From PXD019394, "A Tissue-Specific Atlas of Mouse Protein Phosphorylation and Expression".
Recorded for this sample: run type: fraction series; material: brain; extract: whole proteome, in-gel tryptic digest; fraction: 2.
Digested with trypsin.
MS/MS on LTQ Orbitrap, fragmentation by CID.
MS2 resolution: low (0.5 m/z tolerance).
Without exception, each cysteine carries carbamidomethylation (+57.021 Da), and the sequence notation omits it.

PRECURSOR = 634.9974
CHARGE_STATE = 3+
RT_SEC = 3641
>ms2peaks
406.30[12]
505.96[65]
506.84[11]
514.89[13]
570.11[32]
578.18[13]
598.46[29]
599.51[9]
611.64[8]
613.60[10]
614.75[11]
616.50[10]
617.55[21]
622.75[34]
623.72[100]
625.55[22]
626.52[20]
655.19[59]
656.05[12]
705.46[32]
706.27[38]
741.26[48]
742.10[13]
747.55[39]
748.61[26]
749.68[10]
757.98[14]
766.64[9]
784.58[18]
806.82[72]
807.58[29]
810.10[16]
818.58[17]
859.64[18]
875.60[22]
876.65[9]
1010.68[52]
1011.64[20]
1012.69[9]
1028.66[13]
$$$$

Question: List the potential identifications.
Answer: QYMATGLKPESVYLFR
Confidence: 0.99
Alternatives: none found

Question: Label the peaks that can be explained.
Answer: y14^2+ (806.82) | y8^2+ (505.96) | y11^2+ (655.19) | y8 (1010.68) | y13^2+ (741.26) | b7-H2O (747.55) | y9^2+ (570.11) | y12^2+ (705.46) | y4 (598.46) | b8-H2O (875.60) | y8 isotope (1011.64) | y6 (784.58) | b3-NH3 (406.30) | y4 isotope (599.51) | b8-H2O isotope (876.65)